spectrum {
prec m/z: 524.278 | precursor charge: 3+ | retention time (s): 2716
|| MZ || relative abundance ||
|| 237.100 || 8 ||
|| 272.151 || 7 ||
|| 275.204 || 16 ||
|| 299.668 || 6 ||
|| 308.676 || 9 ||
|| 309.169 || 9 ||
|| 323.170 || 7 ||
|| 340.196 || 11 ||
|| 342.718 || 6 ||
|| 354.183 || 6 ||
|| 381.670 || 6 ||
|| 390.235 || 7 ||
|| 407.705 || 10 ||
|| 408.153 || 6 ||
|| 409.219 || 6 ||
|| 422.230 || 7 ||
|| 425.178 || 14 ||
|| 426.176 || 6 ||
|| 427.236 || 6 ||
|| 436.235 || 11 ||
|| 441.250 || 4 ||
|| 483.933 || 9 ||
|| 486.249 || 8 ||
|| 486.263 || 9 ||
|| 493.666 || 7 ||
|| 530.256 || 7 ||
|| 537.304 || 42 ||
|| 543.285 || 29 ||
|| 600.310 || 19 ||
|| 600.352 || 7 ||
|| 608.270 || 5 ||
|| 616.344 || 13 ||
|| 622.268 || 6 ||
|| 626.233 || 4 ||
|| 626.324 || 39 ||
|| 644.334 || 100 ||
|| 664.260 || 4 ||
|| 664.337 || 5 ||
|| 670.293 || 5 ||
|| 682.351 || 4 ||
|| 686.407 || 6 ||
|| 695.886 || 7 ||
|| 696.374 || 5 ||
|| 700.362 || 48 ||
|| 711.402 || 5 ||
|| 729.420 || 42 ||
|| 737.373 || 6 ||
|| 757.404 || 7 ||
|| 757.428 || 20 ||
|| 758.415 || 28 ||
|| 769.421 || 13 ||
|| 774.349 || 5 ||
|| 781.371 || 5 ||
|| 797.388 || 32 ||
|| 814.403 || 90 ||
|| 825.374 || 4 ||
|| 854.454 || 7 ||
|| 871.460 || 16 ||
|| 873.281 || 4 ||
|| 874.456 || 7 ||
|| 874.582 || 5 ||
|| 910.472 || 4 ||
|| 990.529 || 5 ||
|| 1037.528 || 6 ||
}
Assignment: DRITGTINYFDKK
Chance of being right: 50%
Competing matches: DRITGTLNYFDKK, 50%
These differ only by I and L, which have the same mass.
Measured neutral mass: 1569.812 Da
Peak labels, taking the likeliest candidate:
- 275.204: y(2)
- 390.235: y(3)
- 537.304: y(4)
- 700.362: y(5)
- 814.403: y(6)
- 407.705: y(6)²⁺
- 486.263: b(4)
- 543.285: b(5)
- 272.151: b(5)²⁺
- 644.334: b(6)
- 757.428: b(7)
- 871.460: b(8)
- 436.235: b(8)²⁺
- 682.351: y(5)-H2O
- 797.388: y(6)-NH3
- 910.472: y(7)-NH3
- 626.324: b(6)-H2O
- 427.236: b(8)-H2O²⁺
- 729.420: a(7)
- 425.178: internal NYF

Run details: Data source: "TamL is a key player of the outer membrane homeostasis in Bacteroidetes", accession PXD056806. The sample comes from Flavobacterium johnsoniae. Sample details: medium: CYE medium. Digest: trypsin. Instrument of acquisition: timsTOF Pro.